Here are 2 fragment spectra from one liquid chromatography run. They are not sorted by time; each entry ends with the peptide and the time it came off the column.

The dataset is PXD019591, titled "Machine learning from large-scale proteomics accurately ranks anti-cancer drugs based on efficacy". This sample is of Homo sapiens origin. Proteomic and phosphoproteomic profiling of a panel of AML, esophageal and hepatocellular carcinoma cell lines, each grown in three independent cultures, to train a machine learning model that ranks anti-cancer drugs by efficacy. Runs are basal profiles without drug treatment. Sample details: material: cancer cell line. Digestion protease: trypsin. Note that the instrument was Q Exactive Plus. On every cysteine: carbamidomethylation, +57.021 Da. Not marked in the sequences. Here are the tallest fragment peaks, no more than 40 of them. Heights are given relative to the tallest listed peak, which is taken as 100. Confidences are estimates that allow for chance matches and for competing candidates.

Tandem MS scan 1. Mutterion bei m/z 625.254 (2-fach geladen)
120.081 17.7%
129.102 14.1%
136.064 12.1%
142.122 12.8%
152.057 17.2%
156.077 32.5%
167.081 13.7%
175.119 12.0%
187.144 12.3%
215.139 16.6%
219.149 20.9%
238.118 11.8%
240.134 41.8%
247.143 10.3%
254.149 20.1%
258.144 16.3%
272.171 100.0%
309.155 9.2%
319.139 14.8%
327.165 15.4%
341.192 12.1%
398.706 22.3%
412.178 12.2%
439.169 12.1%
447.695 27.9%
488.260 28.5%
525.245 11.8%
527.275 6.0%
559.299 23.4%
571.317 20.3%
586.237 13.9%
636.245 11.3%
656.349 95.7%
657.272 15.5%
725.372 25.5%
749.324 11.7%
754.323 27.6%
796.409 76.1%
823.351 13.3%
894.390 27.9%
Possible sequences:
  GSLAS[Phospho]PAFS[Phospho]PR, probability 0.99
Matched peaks: 272.171 [y2], 656.349 [y6-H3PO4], 240.134 [b3-H2O], 488.260 [y4-H3PO4], 447.695 [y8-H3PO4 2+], 894.390 [y8-H3PO4], 754.323 [y6], 559.299 [y5-H3PO4], 120.081 [immonium F], 258.144 [b3], 657.272 [y5], 586.237 [y4], 823.351 [y7-H3PO4], 412.178 [y7-H3PO4 2+], 439.169 [y3], 341.192 [y3-H3PO4], 175.119 [y1]
Retention time: 52.6 min

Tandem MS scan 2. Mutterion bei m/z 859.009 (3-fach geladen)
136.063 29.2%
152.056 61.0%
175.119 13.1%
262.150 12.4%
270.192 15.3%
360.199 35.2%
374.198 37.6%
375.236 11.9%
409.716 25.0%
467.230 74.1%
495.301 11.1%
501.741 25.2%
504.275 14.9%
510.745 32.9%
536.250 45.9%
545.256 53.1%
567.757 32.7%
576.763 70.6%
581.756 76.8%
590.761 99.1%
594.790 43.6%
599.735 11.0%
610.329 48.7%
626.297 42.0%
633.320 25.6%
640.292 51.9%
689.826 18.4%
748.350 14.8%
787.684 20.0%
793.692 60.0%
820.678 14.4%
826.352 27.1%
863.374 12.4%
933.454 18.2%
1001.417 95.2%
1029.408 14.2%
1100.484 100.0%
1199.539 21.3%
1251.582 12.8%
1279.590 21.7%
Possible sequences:
  RLPQDHADSCVVS[Phospho]S[Phospho]DDEELSR, probability 0.99
Matched peaks: 590.761 [b10 2+], 581.756 [b10-H2O 2+], 467.230 [b8 2+], 640.292 [b11 2+], 610.329 [b5], 374.198 [b6 2+], 510.745 [b9 2+], 826.352 [precursor-H3PO4 3+], 633.320 [y5], 501.741 [b9-H2O 2+], 409.716 [b7 2+], 1279.590 [b11], 689.826 [b12 2+], 933.454 [b8], 270.192 [b2], 504.275 [y4], 748.350 [y6], 175.119 [y1], 1251.582 [a11], 863.374 [y7], 262.150 [y2], 375.236 [y3], 495.301 [b4], 599.735 [y10-H3PO4 2+]
Retention time: 39.4 min